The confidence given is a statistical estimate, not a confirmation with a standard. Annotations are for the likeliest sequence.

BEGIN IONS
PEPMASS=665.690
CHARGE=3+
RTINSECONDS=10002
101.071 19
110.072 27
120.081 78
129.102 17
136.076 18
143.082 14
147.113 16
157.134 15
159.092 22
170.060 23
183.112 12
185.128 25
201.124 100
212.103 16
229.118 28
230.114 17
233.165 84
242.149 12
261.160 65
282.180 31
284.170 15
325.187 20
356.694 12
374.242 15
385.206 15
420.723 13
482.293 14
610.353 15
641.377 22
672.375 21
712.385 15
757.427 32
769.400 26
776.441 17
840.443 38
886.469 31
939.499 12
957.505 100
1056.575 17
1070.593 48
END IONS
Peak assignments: y(1) at 147.113, y(7) at 840.443, b(2) at 229.118, y(1)-H2O at 129.102, a(2) at 201.124, Imm-Q at 101.071, Imm-H at 110.072
Matches:
1. DLETQVIQLNEQVHSLK isolated at M+1 (prob. 50%)
2. other (prob. 50%)
Measured neutral mass: 1994.048 Da (M+1 peak)

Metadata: The sample was prepared from Homo sapiens. Conditions of this sample: material: formalin-fixed paraffin-embedded tumor tissue; clinical group: diffuse large B-cell lymphoma; mixed: patient tumor and super-SILAC cell line standard; extract: tryptic peptides, strong anion exchange fractionation. The peptides come from proteins digested with trypsin. Ions fragmented via HCD.